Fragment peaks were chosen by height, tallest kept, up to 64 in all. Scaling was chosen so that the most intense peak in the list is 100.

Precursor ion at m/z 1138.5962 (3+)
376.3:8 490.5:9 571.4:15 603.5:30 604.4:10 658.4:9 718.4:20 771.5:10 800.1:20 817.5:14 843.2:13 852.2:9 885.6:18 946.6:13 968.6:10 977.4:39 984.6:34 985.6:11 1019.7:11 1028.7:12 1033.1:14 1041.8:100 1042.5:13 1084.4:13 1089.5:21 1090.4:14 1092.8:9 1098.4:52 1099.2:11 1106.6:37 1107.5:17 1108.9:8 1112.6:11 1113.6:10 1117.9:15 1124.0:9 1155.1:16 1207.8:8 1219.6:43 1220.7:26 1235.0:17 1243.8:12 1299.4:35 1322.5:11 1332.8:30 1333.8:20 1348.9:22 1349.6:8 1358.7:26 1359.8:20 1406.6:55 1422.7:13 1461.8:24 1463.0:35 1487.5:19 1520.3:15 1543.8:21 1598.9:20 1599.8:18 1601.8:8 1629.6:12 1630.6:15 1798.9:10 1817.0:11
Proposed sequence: (tmt)-VLESINVQMDENTLHEILC(cam)EVDLNK(tmt) (high)
Molecular formula: C141[13C]8H247N35[15N]2O49S2
Mass error: +1.3 ppm
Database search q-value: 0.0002
Protein: Glycerol-3-phosphate dehydrogenase, mitochondrial (Gpd2, Q64521)
Observed mass: 3412.767 Da
Order taken from the database: L2-E3, E11-N12
What each peak is:
376.3 8 y1
490.5 9 none
571.4 15 b3
603.5 30 y3
604.4 10 y3 M+1
658.4 9 b4
718.4 20 y4
771.5 10 b5
800.1 20 y11^2
817.5 14 y5
843.2 13 none
852.2 9 b13^2
885.6 18 b6
946.6 13 y6
968.6 10 none
977.4 39 b15^2
984.6 34 b7
985.6 11 b7 M+1
1019.7 11 y15-H2O^2
1028.7 12 y15^2
1033.1 14 none
1041.8 100 b16^2
1042.5 13 none
1084.4 13 none
1089.5 21 none
1090.4 14 none
1092.8 9 none
1098.4 52 b17^2
1099.2 11 none
1106.6 37 y7
1107.5 17 y7 M+1
1108.9 8 none
1112.6 11 b8
1113.6 10 b8 M+1
1117.9 15 none
1124.0 9 none
1155.1 16 b18^2
1207.8 8 none
1219.6 43 y8
1220.7 26 y8 M+1
1235.0 17 b19^2
1243.8 12 b9
1299.4 35 b20^2
1322.5 11 y20^2
1332.8 30 y9
1333.8 20 y9 M+1
1348.9 22 b21^2
1349.6 8 none
1358.7 26 b10
1359.8 20 b10 M+1
1406.6 55 b22^2
1422.7 13 y22^2
1461.8 24 y10
1463.0 35 b23^2
1487.5 19 none
1520.3 15 none
1543.8 21 y24^2
1598.9 20 y11
1599.8 18 y11 M+1
1601.8 8 b12
1629.6 12 none
1630.6 15 none
1798.9 10 b14-NH3
1817.0 11 none

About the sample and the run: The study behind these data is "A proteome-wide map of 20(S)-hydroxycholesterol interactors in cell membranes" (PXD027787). Sample organism: Mus musculus. Sample details: strain: NIH3T3; material: cell lysate; extract: biotinylated 20(S)-hydroxycholesterol probe pulldown; method: TMT6plex labelling, real-time search. The peptides result from digestion with trypsin. Fragmentation by CID. Fragment m/z values are accurate only to about 0.5.